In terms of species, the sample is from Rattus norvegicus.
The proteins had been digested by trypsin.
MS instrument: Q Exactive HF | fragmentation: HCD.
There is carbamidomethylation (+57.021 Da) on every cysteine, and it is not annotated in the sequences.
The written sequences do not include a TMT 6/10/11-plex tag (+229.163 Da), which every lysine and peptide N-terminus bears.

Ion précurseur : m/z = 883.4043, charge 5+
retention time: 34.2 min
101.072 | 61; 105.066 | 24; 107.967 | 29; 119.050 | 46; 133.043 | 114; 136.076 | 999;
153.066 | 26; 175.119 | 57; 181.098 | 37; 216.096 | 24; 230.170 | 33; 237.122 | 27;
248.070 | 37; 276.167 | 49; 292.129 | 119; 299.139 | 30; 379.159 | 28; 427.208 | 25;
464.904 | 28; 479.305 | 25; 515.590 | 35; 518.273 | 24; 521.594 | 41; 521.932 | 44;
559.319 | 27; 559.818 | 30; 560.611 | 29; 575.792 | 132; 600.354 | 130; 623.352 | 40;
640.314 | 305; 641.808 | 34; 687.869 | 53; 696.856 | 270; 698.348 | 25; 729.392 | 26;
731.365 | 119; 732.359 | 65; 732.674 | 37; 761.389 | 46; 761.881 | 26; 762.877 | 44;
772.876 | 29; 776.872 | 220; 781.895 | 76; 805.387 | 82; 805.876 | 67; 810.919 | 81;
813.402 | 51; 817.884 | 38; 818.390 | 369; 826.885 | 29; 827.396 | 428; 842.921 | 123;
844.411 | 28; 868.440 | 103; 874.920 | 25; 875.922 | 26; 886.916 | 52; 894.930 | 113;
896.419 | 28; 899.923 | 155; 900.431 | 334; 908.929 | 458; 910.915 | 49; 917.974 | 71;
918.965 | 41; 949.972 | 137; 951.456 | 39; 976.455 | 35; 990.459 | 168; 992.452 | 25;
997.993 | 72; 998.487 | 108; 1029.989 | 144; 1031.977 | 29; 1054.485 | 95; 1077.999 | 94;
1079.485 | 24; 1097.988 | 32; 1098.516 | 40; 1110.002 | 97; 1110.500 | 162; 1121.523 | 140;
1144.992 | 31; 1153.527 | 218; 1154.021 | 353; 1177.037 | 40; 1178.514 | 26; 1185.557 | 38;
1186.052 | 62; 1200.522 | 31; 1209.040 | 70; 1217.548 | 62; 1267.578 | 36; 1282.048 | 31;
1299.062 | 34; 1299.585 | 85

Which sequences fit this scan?
KCQCDELCTYYQSCCVDYM[Oxidation]EQCKPQVTR [0.99]

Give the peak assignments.
y1 (175.119) | y2 (276.167) | y5 (600.354) | y6²⁺ (479.305) | y7²⁺ (559.319) | y8²⁺ (623.352) | y9²⁺ (687.869) | y10²⁺ (761.389) | y11²⁺ (842.921) | y12²⁺ (900.431) | y13²⁺ (949.972) | y14²⁺ (1029.989) | y15²⁺ (1110.002) | y16²⁺ (1153.527) | y17²⁺ (1217.548) | b4²⁺ (518.273) | b5²⁺ (575.792) | b6²⁺ (640.314) | b7²⁺ (696.856) | b8²⁺ (776.872) | b9²⁺ (827.396) | b10²⁺ (908.929) | b11²⁺ (990.459) | b12²⁺ (1054.485) | y10-CH4SO²⁺ (729.392) | y11-CH4SO²⁺ (810.919) | y12-CH4SO²⁺ (868.440) | y13-CH4SO²⁺ (917.974) | y14-CH4SO²⁺ (997.993) | y15-CH4SO²⁺ (1077.999) | y16-CH4SO²⁺ (1121.523) | y16-NH3²⁺ (1144.992) | y17-NH3²⁺ (1209.040) | b9-H2O²⁺ (818.390) | b10-H2O²⁺ (899.923) | internal QS (216.096) | internal SC (248.070) | internal YQ (292.129) | internal YQS (379.159) | imm Q (101.072) | imm C(cam) (133.043) | imm Y (136.076) | intact tag (230.170) | y7²⁺+i (559.818) | y14-CH4SO²⁺+i (998.487) | y15²⁺+i (1110.500) | y16²⁺+i (1154.021)

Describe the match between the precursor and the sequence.
Calculated m/z: 883.4021; error: +2.5 ppm.